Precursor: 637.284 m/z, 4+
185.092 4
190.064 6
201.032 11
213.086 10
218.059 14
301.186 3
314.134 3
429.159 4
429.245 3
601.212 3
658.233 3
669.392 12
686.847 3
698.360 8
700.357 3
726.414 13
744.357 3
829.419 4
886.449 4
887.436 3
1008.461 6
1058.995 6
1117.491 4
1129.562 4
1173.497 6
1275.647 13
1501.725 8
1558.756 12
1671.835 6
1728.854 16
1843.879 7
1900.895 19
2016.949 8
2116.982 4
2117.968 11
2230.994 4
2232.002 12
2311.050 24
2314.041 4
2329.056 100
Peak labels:
m/z 301.186: y3 +GPK
m/z 669.392: y7
m/z 829.419: y8 +C[Carbamidomethyl]
m/z 1129.562: y10 +D[Carbamidomethyl]K
m/z 686.847: y12++ +KD
m/z 744.357: y13++ +D
m/z 1558.756: y14 +A
m/z 1671.835: y15 +I
m/z 1728.854: y16 +G
m/z 1843.879: y17 +D
m/z 1900.895: y18 +G
m/z 1008.461: y19++ +D
m/z 2116.982: y20 +T
m/z 1058.995: y20++
m/z 2232.002: y21 +D
m/z 2329.056: y22 +P
m/z 218.059: b2 +GC[Carbamidomethyl]
m/z 2311.050: y22-H2O
m/z 190.064: a2
m/z 185.092: PD-CO internal
m/z 213.086: PD internal
m/z 314.134: PDT internal
m/z 429.159: PDTD internal
m/z 601.212: PDTDGD internal
Best match: GC[Carbamidomethyl]PDTDGDGIADKDD[Carbamidomethyl]KC[Carbamidomethyl]PTVAGPK
Probability: 40%
Not ruled out: GC[Carbamidomethyl]PDTDGDGIADKDDK[Carbamidomethyl]C[Carbamidomethyl]PTVAGPK [15%]; GC[Carbamidomethyl]PDTDGDGIADKD[Carbamidomethyl]DKC[Carbamidomethyl]PTVAGPK [5%]; GC[Carbamidomethyl]PDTDGDGIADKDDKC[Carbamidomethyl]PTVAGPK[Carbamidomethyl] [5%]
Localization is not certain.

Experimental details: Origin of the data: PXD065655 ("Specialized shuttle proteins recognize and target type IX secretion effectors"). The sample was taken from Flavobacterium johnsoniae. Recorded for this sample: strain: CJ1827 (streptomycin-resistant derivative of ATCC 17061); material: cell lysate; medium: Casitone Yeast Extract (CYE); extract: anti-GFP co-immunoprecipitation after DSSO cross-linking. The protein sample was treated with trypsin for digestion. Data acquired on Q Exactive Plus. Fragments with a clear isotope pattern were recalculated as singly charged ions.